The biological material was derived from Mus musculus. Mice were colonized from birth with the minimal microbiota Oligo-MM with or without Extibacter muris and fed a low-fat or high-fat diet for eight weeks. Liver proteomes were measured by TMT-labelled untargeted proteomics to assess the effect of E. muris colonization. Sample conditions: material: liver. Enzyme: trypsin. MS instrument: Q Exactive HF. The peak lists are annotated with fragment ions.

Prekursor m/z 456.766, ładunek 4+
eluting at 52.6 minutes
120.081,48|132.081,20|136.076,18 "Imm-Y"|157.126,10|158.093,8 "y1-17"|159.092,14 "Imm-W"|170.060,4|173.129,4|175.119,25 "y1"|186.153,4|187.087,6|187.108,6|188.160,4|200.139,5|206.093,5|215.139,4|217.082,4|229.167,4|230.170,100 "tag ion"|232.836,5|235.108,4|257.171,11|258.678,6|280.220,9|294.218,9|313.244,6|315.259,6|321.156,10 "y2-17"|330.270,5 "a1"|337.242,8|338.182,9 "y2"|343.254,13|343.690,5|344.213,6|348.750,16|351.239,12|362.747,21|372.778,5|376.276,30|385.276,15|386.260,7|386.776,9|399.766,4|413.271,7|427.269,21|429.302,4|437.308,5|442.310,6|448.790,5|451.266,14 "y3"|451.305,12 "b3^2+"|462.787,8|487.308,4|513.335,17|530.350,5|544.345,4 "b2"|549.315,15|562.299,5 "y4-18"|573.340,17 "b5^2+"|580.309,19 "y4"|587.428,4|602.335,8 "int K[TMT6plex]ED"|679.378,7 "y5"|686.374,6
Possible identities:
1. K[TMT6plex]WK[TMT6plex]EDVELYR | 0.55
2. [TMT6plex]-KWK[TMT6plex]EDVELYR | 0.40
Source protein: Apolipoprotein A-I (Apoa1, Q00623)
Residues: 130-139
Taxon: Mus musculus
Observed mass: 1823.035 Da